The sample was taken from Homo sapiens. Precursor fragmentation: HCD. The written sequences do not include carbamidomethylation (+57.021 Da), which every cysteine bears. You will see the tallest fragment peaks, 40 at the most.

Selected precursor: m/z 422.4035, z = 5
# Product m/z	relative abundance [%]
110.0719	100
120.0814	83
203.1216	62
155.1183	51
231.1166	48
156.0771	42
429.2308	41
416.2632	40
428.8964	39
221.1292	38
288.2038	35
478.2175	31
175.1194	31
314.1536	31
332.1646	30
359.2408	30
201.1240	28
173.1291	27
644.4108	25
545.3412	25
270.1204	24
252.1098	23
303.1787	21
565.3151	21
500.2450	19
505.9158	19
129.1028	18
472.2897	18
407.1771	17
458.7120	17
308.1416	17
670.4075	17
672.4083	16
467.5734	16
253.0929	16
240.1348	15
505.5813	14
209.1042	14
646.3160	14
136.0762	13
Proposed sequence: VMTFDDDIRVPFGHAHNH, almost certain, 99%
Modifications: none
Formula: C93H134N28O27S
Precursor mass error: +5.6 ppm
Explained intensity: 58%
Peak assignments:
Imm-H: 110.0719
Imm-F: 120.0814
y1+: 156.0771
a2+: 203.1216
int(HA): 209.1042
b2+: 231.1166
y2-H2O+: 252.1098
y2-NH3+: 253.0929
y2+: 270.1204
y5++: 308.1416
b3-H2O+: 314.1536
b3+: 332.1646
y3+: 407.1771
y11+++: 428.8964
y11+++ iso1: 429.2308
y8++: 458.7120
y4+: 478.2175
int(DDIR): 500.2450
y13+++: 505.5813
y13+++ iso1: 505.9158